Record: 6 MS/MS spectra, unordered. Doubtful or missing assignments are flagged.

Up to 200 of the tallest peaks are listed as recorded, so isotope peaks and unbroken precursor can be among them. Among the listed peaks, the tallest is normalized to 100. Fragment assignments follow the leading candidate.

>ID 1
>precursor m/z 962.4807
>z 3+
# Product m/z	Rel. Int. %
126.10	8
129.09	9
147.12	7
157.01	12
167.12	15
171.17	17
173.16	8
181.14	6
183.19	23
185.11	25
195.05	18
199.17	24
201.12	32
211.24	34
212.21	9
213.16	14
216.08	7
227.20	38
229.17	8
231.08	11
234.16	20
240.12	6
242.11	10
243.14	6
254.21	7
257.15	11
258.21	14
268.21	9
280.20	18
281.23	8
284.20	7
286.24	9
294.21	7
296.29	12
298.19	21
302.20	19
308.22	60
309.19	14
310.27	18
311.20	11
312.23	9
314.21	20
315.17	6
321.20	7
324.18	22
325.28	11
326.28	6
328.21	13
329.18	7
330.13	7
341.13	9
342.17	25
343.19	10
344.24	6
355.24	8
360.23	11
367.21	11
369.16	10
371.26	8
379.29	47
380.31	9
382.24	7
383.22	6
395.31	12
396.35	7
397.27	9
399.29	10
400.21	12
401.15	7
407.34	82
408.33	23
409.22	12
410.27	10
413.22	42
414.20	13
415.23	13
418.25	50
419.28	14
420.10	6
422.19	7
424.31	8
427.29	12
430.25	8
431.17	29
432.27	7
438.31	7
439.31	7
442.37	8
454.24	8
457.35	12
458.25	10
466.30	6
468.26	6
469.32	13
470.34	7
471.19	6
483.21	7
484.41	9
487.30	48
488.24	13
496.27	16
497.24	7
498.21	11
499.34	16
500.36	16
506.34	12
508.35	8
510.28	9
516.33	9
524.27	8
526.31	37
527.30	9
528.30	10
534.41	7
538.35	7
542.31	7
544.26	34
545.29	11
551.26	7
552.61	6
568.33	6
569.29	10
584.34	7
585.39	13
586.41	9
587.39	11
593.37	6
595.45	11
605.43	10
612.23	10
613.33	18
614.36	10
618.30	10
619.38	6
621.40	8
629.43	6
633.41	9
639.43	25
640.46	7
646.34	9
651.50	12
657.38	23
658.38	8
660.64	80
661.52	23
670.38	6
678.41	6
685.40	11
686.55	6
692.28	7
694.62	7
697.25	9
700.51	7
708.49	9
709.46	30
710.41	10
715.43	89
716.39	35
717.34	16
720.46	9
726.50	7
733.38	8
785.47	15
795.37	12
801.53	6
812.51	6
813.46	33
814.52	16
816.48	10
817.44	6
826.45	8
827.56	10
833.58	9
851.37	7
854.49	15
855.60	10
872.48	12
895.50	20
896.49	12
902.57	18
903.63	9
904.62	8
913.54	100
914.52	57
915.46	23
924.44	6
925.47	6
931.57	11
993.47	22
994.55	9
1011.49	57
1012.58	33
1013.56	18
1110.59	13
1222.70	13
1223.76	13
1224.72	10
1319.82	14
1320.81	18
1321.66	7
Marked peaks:
y9-H3PO4: 913.54
y7-H3PO4: 715.43
y7++: 407.34
y9: 1011.49
y4: 418.25
y5-H3PO4: 487.30
b4-H2O: 413.22
b5-H2O: 526.31
b5: 544.26
y9 13C: 1012.58
y7: 813.46
y13++: 709.46
b4: 431.17
b6-H2O: 639.43
b3-H2O: 342.17
b6: 657.38
y2: 234.16
y12: 1320.81
y7 13C: 814.52
b8-H2O: 854.49
b7: 785.47
y4 13C: 419.28
b2-H2O: 213.16
b4-H2O 13C: 414.20
y5-H3PO4 13C: 488.24
y5: 585.39
y11: 1223.76
y10: 1110.59
y12-H3PO4: 1222.70
b8: 872.48
b2: 231.08
b5 13C: 545.29
b3: 360.23
y6-H3PO4: 618.30
y8-H3PO4: 816.48
b8-H2O 13C: 855.60
b5-H2O 13C: 527.30
b6 13C: 658.38
y1: 147.12
b4 13C: 432.27
y12 13C: 1321.66
b6-H2O 13C: 640.46
y3: 321.20
y8-H3PO4 13C: 817.44
Matches:
  ETEALLQSIGISPEPPLVPTPMS(+79.97)PSSK (favoured, 80%)
  ETEALLQSIGISPEPPLVPTPMSPS(+79.97)SK (outside chance, 10%)
  ETEALLQSIGISPEPPLVPTPMSPSS(+79.97)K (outside chance, 5%)
Positional isomers that this scan does not fully resolve.
Neutral mass: 2884.420 Da

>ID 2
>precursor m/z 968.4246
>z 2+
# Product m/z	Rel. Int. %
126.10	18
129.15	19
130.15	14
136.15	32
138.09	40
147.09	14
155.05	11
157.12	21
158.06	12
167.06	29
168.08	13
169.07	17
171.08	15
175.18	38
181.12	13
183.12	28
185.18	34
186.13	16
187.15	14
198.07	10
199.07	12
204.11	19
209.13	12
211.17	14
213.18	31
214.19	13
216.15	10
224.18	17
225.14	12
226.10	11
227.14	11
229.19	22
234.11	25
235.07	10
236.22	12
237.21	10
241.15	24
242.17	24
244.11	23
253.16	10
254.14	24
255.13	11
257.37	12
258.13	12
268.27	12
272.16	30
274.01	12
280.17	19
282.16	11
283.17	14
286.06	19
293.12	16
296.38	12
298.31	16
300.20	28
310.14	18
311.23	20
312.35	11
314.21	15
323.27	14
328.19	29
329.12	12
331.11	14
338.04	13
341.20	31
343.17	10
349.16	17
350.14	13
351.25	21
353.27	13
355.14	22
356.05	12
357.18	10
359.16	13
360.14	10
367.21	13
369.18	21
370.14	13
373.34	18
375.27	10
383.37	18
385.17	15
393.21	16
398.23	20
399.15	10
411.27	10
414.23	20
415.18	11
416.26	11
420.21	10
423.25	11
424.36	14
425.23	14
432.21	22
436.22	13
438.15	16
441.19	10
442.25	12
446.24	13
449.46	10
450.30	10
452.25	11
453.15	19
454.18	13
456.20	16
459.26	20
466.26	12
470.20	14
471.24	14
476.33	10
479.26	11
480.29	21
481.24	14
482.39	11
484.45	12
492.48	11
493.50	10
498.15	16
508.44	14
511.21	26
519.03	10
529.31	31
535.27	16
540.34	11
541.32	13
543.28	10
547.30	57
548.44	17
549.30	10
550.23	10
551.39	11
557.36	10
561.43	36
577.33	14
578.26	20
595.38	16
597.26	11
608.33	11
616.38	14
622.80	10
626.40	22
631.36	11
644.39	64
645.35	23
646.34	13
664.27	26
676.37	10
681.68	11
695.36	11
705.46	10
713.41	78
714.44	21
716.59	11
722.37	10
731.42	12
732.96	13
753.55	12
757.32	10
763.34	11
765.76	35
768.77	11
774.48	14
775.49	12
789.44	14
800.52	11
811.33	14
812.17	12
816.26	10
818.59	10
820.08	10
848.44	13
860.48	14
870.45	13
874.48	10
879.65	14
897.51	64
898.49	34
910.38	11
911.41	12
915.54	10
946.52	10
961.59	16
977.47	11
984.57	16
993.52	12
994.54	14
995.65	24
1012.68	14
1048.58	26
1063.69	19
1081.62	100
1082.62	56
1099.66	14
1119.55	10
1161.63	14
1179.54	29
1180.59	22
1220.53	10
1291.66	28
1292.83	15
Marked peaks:
y11-H3PO4: 1081.62
y7-H3PO4: 713.41
y9-H3PO4: 897.51
b7: 644.39
b6 or y5: 547.30
y8: 898.49
b6-H2O: 529.31
y11: 1179.54
b14-H3PO4 or y13-H3PO4: 1291.66
b7 13C: 645.35
y11 13C: 1180.59
y1-H2O: 129.15
b4: 373.34
y3: 349.16
y10-H3PO4: 984.57
y7: 811.33
y6-H3PO4 or a7: 616.38
b5-H2O: 442.25
y4: 450.30
Matches:
  MGPSSSPIPSPSPS(+79.97)PTDSK (probable, 85%)
  MGPSSSPIPSPSPSPT(+79.97)DSK (outside chance, 15%)
Positional isomers that this scan does not fully resolve.
Precursor mass error: +0.7 ppm
Matched intensity: 19%
Neutral mass: 1934.835 Da

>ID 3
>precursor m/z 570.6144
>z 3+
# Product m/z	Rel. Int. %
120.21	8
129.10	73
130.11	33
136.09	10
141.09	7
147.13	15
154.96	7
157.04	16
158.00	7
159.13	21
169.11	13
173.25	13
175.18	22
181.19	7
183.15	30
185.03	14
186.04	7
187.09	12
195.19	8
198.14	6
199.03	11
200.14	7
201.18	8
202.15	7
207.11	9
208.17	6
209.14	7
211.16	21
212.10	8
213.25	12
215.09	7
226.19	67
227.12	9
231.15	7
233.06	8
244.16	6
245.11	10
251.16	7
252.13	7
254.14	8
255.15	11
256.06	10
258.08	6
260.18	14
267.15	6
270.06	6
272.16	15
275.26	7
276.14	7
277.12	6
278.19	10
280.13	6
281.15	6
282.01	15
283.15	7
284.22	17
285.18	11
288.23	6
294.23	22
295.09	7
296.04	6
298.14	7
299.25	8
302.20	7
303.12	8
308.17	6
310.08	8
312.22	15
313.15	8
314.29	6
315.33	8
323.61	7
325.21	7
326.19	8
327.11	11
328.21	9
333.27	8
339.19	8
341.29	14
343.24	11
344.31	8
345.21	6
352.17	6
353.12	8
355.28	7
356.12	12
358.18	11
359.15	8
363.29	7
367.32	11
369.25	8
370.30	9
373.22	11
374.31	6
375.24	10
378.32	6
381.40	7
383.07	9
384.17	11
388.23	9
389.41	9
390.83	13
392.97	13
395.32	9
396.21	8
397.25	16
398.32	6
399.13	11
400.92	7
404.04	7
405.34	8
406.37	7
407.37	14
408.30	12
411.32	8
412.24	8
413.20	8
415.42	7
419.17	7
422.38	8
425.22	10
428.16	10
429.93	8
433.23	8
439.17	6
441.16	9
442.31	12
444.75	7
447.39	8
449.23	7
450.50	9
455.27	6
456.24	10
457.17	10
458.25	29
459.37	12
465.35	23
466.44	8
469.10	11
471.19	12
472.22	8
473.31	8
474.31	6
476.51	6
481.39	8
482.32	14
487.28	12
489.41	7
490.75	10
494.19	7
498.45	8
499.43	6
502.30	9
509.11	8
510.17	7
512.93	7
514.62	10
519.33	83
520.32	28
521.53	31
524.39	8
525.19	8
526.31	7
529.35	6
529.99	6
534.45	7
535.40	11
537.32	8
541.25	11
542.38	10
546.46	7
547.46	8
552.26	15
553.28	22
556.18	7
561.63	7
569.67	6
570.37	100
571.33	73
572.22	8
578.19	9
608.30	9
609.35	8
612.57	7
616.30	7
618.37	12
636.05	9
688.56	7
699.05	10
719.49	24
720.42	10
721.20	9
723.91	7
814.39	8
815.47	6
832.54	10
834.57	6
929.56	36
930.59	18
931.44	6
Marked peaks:
y4: 519.33
y1-H2O: 129.10
y8: 929.56
b4-H3PO4: 458.25
y4 13C: 520.32
y6: 719.49
y2: 294.23
W immonium: 159.13
y8 13C: 930.59
y1: 147.13
y5: 618.37
b4-H3PO4 13C: 459.37
b2: 255.15
y7: 832.54
y6 13C: 720.42
b3: 441.16
y3: 422.38
F immonium: 120.21
b4: 556.18
y9++: 529.35
Matches:
  SS(+79.97)WDPKPITVPQFK (favoured, 70%)
  S(+79.97)SWDPKPITVPQFK (outside chance, 30%)
Positional isomers that this scan does not fully resolve.
Neutral mass: 1708.821 Da

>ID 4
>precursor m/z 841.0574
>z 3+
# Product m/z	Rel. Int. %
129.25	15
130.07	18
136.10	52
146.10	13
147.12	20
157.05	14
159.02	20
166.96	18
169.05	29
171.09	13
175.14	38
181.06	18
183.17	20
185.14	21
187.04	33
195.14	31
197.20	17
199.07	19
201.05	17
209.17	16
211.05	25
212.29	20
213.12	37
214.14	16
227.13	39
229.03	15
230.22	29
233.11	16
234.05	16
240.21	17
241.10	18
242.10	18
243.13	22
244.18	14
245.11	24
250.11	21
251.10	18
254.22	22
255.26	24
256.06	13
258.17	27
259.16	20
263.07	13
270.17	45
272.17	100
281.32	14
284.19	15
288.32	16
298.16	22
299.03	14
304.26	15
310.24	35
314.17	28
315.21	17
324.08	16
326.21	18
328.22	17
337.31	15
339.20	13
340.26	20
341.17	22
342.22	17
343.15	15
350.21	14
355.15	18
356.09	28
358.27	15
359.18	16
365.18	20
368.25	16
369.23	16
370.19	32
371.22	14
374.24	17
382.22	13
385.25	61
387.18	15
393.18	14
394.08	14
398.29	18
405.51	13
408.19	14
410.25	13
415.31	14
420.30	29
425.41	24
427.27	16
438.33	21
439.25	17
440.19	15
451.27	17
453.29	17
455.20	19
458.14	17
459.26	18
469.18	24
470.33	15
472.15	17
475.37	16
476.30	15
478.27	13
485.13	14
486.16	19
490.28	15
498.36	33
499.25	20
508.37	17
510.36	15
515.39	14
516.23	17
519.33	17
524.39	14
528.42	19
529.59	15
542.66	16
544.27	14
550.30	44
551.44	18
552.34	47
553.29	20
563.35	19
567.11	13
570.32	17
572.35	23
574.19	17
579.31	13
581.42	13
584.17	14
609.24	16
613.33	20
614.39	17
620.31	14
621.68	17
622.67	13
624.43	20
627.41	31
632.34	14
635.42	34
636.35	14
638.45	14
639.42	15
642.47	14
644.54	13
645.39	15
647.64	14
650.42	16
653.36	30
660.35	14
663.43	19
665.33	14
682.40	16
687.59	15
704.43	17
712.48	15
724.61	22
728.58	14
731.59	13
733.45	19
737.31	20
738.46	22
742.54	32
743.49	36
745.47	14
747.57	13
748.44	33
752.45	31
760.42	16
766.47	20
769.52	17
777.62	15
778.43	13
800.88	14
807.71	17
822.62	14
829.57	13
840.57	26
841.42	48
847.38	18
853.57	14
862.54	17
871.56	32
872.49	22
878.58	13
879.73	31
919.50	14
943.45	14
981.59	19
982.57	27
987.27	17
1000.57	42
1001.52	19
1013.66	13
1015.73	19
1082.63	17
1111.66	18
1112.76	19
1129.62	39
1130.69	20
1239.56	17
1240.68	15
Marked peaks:
y2: 272.17
y3: 385.25
y8: 1000.57
y9: 1129.62
y1: 175.14
y4: 498.36
y6: 742.54
y7: 871.56
y5: 627.41
b13-H2O++: 752.45
b6-H3PO4: 653.36
y7 13C: 872.49
y2-H2O: 254.22
y9 13C: 1130.69
y8 13C: 1001.52
b2: 199.07
b5: 570.32
b3: 328.22
y14++: 829.57
a2: 171.09
Matches:
  TPEELT(+79.97)ILGETQEEEDEILPR (uncertain, 55%)
  T(+79.97)PEELTILGETQEEEDEILPR (uncertain, 40%)
  TPEELTILGET(+79.97)QEEEDEILPR (outside chance, 5%)
Positional isomers that this scan does not fully resolve.
Neutral mass: 2520.150 Da

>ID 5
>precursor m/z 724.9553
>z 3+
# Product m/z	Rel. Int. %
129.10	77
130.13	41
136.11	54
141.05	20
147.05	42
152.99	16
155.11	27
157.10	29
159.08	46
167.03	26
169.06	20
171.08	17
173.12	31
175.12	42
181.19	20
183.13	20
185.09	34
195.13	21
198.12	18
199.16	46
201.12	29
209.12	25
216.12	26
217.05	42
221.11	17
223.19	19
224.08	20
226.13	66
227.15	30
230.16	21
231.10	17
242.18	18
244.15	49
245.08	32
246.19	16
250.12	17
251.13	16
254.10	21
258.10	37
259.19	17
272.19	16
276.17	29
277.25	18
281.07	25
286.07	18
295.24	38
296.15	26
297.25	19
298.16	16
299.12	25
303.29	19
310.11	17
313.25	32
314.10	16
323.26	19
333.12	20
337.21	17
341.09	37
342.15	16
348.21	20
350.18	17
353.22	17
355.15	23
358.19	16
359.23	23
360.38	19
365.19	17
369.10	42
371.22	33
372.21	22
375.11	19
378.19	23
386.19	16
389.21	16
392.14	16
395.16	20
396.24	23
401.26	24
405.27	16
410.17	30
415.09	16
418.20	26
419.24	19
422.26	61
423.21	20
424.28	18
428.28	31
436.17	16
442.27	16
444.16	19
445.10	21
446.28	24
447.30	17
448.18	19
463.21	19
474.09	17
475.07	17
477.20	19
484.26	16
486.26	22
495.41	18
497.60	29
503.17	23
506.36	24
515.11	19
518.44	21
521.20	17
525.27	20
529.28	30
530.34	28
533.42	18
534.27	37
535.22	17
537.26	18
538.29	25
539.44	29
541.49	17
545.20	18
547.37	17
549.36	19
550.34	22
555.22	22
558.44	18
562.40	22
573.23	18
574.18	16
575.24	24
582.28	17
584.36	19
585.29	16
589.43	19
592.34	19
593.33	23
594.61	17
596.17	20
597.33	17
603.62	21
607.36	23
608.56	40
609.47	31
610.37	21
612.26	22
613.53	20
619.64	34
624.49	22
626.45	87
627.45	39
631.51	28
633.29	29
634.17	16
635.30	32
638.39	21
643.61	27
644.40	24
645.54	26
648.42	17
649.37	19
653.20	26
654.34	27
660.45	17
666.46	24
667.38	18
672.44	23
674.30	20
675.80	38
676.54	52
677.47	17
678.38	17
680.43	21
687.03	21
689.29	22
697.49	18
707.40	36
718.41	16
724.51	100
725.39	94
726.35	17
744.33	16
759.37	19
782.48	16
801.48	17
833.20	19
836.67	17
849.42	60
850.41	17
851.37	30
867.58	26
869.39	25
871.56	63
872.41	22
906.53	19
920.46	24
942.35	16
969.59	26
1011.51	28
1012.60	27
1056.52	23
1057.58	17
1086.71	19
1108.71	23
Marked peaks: none made
Matches: unknown
Neutral mass: 2171.844 Da

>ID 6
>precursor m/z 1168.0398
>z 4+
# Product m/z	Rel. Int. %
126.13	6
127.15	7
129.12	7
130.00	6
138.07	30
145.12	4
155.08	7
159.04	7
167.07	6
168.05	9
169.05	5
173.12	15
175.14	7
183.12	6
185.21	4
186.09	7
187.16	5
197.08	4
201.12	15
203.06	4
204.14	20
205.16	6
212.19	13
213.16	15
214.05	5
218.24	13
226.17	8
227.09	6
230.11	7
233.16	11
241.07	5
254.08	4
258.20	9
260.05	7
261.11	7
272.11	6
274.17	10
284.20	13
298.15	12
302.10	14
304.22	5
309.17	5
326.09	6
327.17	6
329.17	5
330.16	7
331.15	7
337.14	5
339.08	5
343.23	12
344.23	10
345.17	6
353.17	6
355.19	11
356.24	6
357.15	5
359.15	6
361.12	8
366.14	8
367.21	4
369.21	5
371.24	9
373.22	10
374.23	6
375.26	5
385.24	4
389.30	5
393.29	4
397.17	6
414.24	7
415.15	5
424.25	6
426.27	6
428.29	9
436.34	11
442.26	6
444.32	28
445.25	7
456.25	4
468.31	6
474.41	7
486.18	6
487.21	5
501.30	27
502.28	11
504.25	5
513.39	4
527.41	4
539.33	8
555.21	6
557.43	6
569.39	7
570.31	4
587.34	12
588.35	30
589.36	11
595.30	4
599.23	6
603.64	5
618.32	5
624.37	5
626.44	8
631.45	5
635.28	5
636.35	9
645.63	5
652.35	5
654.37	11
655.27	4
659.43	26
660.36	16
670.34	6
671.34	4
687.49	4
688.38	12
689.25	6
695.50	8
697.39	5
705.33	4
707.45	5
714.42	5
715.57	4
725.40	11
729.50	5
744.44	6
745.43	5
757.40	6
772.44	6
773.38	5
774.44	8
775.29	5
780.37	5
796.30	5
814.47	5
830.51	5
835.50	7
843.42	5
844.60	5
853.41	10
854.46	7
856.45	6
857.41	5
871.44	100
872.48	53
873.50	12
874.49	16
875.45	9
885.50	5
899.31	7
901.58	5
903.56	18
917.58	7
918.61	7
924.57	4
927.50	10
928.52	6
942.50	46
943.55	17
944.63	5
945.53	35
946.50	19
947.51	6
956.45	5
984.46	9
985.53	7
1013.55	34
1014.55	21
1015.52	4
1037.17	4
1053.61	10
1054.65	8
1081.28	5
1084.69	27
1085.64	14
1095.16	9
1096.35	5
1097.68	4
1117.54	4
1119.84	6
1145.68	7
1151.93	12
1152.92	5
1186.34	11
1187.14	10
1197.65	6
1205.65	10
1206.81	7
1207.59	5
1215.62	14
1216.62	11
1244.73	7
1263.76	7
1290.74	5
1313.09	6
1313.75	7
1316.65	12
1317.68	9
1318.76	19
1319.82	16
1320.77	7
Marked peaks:
y9: 871.44
y9 13C: 872.48
y10: 942.50
b8: 945.53
y11: 1013.55
y6: 588.35
y4: 444.32
y5: 501.30
y12: 1084.69
y7: 659.43
y11 13C: 1014.55
b11: 1318.76
b8 13C: 946.50
y10 13C: 943.55
b7: 874.49
b11 13C: 1319.82
y13: 1215.62
y12 13C: 1085.64
y2: 218.24
y14: 1316.65
b6: 688.38
b5: 587.34
y9++: 436.34
y13 13C: 1216.62
y6 13C: 589.36
b20-H3PO4++: 1186.34
y5 13C: 502.28
b8-H2O: 927.50
b10: 1205.65
b18++: 1095.16
b2: 258.20
y14 13C: 1317.68
b7 13C: 875.45
y8: 774.44
b10 13C: 1206.81
y4 13C: 445.25
b5-H2O: 569.39
b6 13C: 689.25
y13-H2O: 1197.65
b3: 359.15
Matches:
  KETIDTWAPYLPQYMDHVIS(+79.97)PGVTAEAMQTMAAAPDASGPEAK (favoured, 65%)
  KETIDTWAPYLPQYMDHVISPGVT(+79.97)AEAMQTMAAAPDASGPEAK (outside chance, 15%)
  KETIDTWAPYLPQY(+79.97)MDHVISPGVTAEAMQTMAAAPDASGPEAK (outside chance, 10%)
Positional isomers that this scan does not fully resolve.
Neutral mass: 4668.130 Da

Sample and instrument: The origin of the sample is Mus musculus. Spectra were acquired on Orbitrap Fusion Lumos. Fragments were measured at unit resolution, so match them within 0.5 m/z.